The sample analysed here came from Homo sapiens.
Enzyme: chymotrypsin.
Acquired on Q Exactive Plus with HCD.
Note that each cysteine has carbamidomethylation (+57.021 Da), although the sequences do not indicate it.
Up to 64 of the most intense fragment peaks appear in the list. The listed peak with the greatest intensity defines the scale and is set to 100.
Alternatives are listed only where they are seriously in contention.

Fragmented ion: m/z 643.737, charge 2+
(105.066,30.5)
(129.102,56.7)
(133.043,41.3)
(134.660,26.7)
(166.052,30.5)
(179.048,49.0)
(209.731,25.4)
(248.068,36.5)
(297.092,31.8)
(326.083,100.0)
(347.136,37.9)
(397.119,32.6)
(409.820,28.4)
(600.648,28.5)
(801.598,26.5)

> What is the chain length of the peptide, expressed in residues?
The peptide is 11 residues long.

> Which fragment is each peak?
326.08 y2; 179.05 y1; 133.04 immonium C(cam); 347.14 b3; 248.07 b2; 397.12 y3

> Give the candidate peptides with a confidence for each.
SCVEEVDAAM[+15.9949]C - high

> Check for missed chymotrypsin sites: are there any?
There are none.